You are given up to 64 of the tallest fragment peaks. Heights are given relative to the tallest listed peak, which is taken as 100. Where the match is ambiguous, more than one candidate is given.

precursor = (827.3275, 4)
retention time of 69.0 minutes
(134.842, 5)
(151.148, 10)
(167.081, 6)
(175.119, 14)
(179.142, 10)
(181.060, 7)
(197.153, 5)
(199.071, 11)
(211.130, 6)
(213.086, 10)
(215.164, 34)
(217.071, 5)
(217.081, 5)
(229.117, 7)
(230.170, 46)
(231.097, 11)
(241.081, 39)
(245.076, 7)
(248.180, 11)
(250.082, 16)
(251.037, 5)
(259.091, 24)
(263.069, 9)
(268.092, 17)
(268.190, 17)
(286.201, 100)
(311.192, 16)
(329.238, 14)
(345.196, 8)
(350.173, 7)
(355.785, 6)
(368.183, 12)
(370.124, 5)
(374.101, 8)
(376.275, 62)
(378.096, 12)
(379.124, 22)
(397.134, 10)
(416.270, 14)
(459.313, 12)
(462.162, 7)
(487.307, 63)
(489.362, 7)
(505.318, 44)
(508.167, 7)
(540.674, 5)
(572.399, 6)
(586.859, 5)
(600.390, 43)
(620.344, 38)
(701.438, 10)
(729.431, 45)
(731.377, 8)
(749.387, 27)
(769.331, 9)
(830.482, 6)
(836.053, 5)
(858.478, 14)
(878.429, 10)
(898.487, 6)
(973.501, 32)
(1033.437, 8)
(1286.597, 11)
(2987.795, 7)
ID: [TMT6plex]-VSALEEDM[Oxidation]DDVES[Phospho]S[Phospho]EEEEEEDEK[TMT6plex]
Confidence: 99%
Other contenders: none found
Monoisotopic mass: 3305.2872 Da | Mass error: -1.9 ppm | Explained intensity: 48% | Cleavages seen: 12 of 22 | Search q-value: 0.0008 | Source protein: Pre-mRNA-splicing factor 38A (PRPF38A, Q8NAV1) | Residues: 181-203 | Taxon: Homo sapiens | Neutral mass: 3305.281 Da | Stretches of unproven order: M8-E18
Annotation:
ion	m/z
cleaved tag	230.17
b1	329.24
y1	376.28
int. DM[Oxidation]D	378.10
b2	416.27
a3	459.31
b3	487.31
y2	505.32
a4	572.40
b4	600.39
y3	620.34
a5	701.44
b5	729.43
y4-H2O	731.38
y4	749.39
a6	830.48
b6	858.48
y5	878.43
b7	973.50
b10-CH4SO	1286.60

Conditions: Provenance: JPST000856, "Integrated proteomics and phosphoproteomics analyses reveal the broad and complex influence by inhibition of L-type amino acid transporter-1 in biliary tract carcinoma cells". Species sampled: Homo sapiens. Peptides were produced with trypsin as the protease. The experiment used Q Exactive as its mass spectrometer.